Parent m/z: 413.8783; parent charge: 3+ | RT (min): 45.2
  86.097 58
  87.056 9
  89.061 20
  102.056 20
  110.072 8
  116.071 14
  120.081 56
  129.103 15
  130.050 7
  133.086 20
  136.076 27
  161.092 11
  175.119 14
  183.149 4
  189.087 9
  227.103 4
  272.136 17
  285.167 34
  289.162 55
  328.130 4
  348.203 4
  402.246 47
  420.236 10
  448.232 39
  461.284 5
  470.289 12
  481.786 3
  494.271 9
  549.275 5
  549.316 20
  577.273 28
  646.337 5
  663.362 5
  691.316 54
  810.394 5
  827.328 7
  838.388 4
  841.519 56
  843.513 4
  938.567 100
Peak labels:
m/z 175.12: y1
m/z 289.16: y2
m/z 402.25: y3
m/z 549.32: y4
m/z 663.36: y5
m/z 285.17: b2
m/z 448.23: b3
m/z 577.27: b4
m/z 691.32: b5
m/z 838.39: b6
m/z 272.14: y2-NH3
m/z 646.34: y5-NH3
m/z 420.24: a3
m/z 549.28: a4
m/z 810.39: a6
m/z 86.10: immonium L/I
m/z 87.06: immonium N
m/z 102.06: immonium E
m/z 120.08: immonium F
m/z 136.08: immonium Y
Plausible peptides: {"RQYENFINR": 0.99}
PTMs: none | Chemical formula: C54H82N18O16 | Precursor error: -2.1 ppm | Bond coverage: 7 of 8 | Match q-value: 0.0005 | Taxon: Homo sapiens | Precursor neutral mass: 1238.613 Da | Order not fixed by the main ion series: R1-Q2

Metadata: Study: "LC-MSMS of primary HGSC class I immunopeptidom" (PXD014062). Sample origin: Homo sapiens. The peptides were analyzed without enzymatic digestion. Spectra were acquired on Q Exactive HF.